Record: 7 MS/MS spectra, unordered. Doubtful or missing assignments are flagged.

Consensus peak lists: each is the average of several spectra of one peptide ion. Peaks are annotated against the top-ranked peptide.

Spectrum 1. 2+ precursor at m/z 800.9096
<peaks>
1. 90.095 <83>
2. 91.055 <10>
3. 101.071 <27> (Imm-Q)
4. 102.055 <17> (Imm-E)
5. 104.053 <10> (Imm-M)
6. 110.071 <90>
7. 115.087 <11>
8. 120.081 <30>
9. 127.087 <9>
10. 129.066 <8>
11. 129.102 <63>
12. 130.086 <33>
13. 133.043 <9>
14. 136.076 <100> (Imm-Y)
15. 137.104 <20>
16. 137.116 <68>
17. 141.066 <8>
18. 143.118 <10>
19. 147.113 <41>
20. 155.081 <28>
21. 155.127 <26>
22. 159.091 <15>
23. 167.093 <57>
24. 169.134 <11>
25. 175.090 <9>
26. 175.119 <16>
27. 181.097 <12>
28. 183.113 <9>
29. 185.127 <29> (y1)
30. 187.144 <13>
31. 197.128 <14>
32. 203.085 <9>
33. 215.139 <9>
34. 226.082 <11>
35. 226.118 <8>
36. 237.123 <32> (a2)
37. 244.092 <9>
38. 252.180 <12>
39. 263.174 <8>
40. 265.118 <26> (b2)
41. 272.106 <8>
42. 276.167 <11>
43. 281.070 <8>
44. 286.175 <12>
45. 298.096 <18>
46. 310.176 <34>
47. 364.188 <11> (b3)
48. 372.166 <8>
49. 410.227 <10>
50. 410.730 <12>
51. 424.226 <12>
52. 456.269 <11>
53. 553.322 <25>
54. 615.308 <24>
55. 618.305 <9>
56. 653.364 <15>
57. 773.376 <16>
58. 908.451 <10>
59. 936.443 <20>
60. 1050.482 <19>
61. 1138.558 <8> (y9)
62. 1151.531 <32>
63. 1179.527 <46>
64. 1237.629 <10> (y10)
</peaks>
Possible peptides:
* TYVVMEEVK[Label:13C(6)15N(2)]QSNR[Label:13C(6)15N(4)] | 0.75
* TLRENGTYNEIYK | 0.10

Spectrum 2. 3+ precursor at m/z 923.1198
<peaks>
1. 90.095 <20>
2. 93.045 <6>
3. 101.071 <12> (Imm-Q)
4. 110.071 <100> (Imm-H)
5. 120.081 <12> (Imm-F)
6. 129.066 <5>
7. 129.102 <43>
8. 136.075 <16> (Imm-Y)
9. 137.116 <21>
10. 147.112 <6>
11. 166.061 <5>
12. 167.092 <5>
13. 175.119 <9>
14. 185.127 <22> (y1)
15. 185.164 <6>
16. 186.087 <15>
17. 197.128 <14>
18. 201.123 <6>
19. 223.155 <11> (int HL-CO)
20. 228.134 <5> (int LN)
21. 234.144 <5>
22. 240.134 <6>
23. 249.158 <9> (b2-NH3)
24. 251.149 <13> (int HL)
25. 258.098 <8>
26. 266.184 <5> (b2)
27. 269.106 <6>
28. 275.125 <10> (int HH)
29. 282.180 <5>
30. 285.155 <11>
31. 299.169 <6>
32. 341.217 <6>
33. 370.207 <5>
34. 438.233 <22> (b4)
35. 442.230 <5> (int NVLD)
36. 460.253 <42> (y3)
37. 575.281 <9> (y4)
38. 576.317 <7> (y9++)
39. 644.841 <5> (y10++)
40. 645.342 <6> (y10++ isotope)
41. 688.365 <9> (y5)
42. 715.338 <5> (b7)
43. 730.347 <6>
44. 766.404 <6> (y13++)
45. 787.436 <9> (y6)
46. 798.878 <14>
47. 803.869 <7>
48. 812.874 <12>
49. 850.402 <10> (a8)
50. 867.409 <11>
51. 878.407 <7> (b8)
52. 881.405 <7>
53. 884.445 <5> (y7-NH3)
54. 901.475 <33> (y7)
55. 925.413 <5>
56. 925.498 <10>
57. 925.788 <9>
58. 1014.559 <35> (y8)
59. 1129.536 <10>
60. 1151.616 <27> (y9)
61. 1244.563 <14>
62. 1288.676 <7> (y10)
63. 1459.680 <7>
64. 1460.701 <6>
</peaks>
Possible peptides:
* VR[Label:13C(6)15N(4)]GDYGGYKDDSGVHHLNVLDFQR[Label:13C(6)15N(4)] | 0.99

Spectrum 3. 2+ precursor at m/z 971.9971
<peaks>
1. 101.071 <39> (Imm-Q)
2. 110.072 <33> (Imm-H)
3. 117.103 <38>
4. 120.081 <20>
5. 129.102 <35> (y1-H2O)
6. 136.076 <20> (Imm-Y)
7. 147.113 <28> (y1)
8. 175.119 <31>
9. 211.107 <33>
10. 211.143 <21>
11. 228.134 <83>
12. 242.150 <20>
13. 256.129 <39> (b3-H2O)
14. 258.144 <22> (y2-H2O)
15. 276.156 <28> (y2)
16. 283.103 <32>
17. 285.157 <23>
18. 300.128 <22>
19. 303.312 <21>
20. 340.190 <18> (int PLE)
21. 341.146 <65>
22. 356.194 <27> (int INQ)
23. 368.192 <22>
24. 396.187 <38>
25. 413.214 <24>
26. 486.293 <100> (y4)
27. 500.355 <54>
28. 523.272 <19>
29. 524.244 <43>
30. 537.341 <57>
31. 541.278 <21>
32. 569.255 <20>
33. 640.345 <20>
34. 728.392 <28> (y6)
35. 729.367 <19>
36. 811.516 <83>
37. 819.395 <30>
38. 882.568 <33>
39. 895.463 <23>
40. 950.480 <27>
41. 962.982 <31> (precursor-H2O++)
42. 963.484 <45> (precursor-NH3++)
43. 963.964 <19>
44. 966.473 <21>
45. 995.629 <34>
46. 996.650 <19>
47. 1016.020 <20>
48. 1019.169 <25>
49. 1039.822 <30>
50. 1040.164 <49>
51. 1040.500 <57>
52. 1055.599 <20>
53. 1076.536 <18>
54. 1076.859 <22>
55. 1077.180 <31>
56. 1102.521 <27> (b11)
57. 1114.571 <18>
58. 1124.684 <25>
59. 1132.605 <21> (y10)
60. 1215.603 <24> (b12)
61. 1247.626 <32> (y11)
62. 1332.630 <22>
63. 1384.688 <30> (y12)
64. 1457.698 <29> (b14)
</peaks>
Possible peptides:
* ATTITAHDAGYINQPLEK | 0.90

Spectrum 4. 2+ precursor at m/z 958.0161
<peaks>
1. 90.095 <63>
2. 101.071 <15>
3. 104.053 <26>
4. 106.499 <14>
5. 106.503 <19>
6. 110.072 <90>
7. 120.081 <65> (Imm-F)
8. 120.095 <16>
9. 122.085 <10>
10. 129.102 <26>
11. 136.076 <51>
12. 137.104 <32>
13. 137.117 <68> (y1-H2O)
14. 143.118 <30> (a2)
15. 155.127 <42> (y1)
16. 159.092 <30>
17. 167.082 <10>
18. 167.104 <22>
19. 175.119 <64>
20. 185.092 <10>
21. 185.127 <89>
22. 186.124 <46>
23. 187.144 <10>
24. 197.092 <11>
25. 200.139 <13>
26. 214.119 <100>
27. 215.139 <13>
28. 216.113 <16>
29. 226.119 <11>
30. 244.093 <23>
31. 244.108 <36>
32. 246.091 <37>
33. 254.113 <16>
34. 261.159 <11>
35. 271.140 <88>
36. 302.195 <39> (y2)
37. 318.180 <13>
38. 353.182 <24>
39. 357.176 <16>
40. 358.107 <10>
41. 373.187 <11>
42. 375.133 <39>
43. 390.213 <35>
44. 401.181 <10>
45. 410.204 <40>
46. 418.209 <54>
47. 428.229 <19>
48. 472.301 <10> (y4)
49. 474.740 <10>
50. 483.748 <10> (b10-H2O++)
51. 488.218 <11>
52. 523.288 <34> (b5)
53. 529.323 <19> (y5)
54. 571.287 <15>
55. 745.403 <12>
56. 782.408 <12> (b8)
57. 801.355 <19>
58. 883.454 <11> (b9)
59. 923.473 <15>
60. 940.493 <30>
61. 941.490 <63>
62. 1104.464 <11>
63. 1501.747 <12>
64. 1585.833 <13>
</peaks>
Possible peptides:
* GIR[Label:13C(6)15N(4)]DATSATTTTSLGGLFK[Label:13C(6)15N(2)] | 0.90

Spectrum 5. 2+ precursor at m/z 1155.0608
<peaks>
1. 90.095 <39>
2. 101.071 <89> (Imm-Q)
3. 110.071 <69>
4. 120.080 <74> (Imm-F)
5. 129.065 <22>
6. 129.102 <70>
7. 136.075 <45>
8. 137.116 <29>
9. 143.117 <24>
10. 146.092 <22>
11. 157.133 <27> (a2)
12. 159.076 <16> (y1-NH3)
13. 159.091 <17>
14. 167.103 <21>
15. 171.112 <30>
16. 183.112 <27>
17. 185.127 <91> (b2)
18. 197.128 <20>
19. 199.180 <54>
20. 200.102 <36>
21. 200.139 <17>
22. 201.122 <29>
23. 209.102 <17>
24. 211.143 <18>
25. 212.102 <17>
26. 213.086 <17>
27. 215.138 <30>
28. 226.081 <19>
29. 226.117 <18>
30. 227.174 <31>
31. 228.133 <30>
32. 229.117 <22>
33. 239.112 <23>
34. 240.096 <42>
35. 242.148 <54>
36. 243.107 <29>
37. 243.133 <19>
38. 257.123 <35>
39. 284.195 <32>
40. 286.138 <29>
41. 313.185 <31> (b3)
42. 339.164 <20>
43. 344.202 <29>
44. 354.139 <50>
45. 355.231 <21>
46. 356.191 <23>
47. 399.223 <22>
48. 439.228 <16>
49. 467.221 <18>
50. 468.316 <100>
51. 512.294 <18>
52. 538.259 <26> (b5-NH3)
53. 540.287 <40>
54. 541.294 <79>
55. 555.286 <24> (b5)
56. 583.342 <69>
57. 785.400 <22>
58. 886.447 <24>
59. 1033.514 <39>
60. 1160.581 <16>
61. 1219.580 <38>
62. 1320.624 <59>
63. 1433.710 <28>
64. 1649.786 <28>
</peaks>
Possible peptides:
* LAQQNLSEITGEF[Deamidated]TSDDLLGR[Deamidated] | 0.60

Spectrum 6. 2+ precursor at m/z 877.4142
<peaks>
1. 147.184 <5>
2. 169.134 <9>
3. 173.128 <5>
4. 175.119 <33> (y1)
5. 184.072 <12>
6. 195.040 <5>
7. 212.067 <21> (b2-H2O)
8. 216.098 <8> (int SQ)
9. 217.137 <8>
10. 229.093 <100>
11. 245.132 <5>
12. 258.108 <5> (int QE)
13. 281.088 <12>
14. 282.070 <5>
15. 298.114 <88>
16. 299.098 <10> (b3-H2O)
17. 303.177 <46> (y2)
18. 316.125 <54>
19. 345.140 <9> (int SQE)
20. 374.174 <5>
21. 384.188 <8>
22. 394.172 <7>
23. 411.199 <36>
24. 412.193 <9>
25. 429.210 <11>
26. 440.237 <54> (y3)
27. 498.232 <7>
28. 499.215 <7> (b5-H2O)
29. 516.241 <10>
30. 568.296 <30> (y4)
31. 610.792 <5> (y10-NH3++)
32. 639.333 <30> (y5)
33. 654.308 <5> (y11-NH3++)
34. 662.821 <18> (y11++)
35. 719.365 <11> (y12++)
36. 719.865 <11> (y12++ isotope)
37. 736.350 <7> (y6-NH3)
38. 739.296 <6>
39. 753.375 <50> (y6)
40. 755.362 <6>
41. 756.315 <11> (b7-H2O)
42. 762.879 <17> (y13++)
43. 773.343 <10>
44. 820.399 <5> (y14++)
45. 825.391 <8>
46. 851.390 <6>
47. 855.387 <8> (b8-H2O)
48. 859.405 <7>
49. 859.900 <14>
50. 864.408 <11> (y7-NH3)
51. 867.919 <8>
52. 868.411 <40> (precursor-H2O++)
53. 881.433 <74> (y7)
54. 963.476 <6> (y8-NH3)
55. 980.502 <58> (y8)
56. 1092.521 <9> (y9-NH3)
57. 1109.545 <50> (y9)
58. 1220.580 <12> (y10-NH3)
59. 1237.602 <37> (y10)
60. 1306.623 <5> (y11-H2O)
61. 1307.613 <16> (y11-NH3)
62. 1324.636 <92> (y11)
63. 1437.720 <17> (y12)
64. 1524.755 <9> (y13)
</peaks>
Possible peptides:
* NN[Deamidated]SLSQEVQNAQHQR | 0.75
* N[Deamidated]NSLSQEVQNAQHQR | 0.20

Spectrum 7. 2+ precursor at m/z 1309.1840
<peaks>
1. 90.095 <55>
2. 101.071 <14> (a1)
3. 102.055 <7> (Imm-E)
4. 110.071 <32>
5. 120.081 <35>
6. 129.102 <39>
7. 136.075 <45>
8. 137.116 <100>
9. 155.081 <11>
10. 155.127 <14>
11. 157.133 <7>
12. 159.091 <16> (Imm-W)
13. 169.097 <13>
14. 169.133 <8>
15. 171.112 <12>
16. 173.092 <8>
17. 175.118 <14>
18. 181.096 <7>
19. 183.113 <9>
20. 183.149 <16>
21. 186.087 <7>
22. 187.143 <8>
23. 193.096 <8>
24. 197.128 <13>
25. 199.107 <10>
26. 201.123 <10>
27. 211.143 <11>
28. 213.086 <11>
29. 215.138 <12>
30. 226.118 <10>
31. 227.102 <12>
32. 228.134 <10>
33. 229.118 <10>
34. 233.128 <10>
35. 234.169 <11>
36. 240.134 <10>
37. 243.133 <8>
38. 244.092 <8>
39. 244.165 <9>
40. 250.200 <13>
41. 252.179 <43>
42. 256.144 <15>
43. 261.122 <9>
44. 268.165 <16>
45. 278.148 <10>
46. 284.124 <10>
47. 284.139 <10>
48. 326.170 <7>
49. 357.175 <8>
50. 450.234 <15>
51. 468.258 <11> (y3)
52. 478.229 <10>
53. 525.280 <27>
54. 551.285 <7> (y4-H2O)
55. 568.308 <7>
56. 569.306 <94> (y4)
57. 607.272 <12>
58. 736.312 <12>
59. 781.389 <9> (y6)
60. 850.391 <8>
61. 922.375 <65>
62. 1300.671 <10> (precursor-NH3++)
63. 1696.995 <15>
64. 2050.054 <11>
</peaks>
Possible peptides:
* QRAEEEADKAIAALQVLPDTPWR[Label:13C(6)15N(4)] | 0.60

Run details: organism=Escherichia coli. Peptides were fragmented with HCD.